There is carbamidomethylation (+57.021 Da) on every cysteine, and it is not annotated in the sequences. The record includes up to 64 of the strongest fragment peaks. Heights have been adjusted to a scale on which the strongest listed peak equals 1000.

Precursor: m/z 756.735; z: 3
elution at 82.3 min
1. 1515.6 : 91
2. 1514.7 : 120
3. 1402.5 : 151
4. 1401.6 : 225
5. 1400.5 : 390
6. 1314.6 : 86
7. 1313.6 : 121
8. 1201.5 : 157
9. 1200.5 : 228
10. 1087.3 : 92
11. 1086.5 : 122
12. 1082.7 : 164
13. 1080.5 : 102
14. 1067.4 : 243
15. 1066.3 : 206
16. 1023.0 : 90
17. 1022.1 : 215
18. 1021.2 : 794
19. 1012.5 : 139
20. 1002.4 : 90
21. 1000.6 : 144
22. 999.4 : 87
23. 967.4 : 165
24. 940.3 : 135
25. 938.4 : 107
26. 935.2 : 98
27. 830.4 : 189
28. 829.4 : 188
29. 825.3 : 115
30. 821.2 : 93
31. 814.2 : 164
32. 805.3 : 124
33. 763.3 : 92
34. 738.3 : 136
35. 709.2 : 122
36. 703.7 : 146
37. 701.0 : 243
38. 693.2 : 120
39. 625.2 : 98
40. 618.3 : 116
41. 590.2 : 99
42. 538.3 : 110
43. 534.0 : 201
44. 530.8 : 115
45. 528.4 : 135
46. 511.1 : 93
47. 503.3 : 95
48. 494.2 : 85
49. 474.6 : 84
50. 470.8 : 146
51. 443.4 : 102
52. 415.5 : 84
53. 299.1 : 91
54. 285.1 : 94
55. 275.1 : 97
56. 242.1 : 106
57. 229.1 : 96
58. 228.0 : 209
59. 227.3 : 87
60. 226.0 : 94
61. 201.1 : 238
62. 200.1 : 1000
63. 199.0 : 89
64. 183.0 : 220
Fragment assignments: a2 200.1 | b2 228.0 | y2 275.1 | b3 285.1 | y4 503.3 | b6-NH3 625.2 | y12^2 701.0 | b7-NH3 738.3 | y14^2 814.2 | y6 829.4 | y16^2 935.2 | b9-NH3 938.4 | b17^2 940.3 | y8 999.4 | y18^2 1021.2 | y9 1086.5 | y9 13C 1087.3 | y10 1200.5 | y10 13C 1201.5 | y11 1313.6 | y11 13C 1314.6 | y12 1400.5 | y12 13C 1401.6
Best hit: NLGDNQLISLNSGIYYLDKK [very high, 99%]
Modifications: none; Elemental formula: C101H162N26O33; Monoisotopic mass: 2267.1798 Da; Intensity explained: 48%; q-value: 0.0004; Taxon: Filifactor alocis; Measured neutral mass: 2267.183 Da

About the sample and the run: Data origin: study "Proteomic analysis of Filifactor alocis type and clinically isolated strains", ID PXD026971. Organism: Filifactor alocis. Protein digestion was performed with trypsin. Recorded with HCD fragmentation (instrument: Orbitrap Fusion). Expect fragment mass errors of up to 0.5 m/z.